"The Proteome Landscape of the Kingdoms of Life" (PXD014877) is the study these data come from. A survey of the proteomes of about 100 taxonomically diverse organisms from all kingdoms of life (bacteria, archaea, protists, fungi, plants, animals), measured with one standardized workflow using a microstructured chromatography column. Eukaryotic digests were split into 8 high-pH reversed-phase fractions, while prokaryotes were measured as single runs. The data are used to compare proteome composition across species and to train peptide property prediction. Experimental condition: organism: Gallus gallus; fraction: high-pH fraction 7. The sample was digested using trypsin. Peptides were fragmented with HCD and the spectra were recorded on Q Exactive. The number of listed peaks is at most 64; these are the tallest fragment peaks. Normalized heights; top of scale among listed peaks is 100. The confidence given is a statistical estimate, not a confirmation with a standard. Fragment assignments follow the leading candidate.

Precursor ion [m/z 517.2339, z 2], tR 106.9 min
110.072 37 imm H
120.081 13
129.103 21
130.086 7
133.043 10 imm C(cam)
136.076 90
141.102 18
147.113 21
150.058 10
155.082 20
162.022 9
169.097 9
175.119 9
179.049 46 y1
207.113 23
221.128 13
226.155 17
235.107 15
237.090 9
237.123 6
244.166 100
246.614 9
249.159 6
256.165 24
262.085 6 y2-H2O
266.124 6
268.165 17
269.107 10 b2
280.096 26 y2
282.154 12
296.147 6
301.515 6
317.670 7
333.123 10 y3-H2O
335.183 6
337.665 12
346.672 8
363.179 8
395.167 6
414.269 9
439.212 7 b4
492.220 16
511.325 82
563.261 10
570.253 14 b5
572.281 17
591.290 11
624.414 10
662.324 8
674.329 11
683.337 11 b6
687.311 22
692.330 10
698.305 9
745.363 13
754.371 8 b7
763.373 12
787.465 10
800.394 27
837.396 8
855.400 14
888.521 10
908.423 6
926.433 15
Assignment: HMGLMLATC(cam)
Reliability: very strong, 99%
Modifications: carbamidomethylation on C9; Monoisotopic mass: 1032.4555 Da; Error: -2.2 ppm; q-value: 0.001; Neutral mass: 1032.453 Da; Order taken from the database: H1-M2, G3-L4